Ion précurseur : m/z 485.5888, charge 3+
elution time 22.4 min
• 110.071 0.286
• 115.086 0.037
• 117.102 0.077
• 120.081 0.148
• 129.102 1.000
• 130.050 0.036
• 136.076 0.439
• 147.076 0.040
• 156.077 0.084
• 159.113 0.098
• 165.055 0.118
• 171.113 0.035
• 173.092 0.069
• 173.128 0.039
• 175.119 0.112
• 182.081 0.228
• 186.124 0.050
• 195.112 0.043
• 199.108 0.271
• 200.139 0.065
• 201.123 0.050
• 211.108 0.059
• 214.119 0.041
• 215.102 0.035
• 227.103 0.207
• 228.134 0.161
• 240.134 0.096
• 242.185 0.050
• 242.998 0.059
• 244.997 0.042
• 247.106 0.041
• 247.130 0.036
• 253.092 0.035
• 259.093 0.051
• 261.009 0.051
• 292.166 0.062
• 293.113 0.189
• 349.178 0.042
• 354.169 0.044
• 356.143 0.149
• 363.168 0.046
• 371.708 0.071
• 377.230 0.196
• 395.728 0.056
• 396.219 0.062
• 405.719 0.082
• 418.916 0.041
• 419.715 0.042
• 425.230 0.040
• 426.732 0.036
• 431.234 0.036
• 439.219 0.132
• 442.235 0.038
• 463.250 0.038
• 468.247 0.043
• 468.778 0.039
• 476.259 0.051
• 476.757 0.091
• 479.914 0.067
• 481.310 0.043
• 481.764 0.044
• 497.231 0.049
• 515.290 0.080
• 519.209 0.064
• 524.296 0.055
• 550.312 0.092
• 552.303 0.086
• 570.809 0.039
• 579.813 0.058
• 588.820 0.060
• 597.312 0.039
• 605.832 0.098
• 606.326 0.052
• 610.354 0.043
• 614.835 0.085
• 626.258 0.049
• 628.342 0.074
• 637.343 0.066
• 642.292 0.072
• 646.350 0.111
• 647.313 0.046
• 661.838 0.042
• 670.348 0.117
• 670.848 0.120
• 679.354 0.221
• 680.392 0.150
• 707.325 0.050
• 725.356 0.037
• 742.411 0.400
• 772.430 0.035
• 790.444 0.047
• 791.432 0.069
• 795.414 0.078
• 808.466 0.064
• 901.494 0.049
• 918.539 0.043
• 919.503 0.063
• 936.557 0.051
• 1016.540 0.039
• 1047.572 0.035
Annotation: y1 = 182.08; y3 = 439.22; y4 = 552.30; y5 = 680.39; y7 = 936.56; y7 2+ = 468.78; y8 2+ = 550.31; y9 2+ = 614.84; y10 2+ = 679.35; b2 = 227.10; b3 = 356.14; b4 = 519.21; b8 = 1016.54; b10 2+ = 637.34; y2-H2O = 293.11; y3-H2O 2+ = 211.11; y6-H2O = 790.44; y6-NH3 = 791.43; y6-H2O 2+ = 395.73; y6-NH3 2+ = 396.22; y7-H2O = 918.54; y9-H2O 2+ = 605.83; y9-NH3 2+ = 606.33; y10-H2O 2+ = 670.35; y10-NH3 2+ = 670.85; b10-H2O 2+ = 628.34; a2 = 199.11; precursor-NH3 3+ = 479.91; immonium Y = 136.08
Likeliest peptide: PEEYKQKIKEY 99%
Calculated monoisotopic mass: 1453.7453 Da
Error: -0.5 ppm
Matched intensity: 37%
Bond coverage: 8 of 10
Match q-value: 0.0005
Protein's organism: Homo sapiens

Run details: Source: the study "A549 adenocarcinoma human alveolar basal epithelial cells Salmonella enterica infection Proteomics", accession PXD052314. Species listed for the study: Escherichia coli and Homo sapiens. Recorded for this sample: strain: A549; material: cells. The peptides were not produced by a protease digestion step. Which instrument and fragmentation? Orbitrap Exploris 480 and HCD.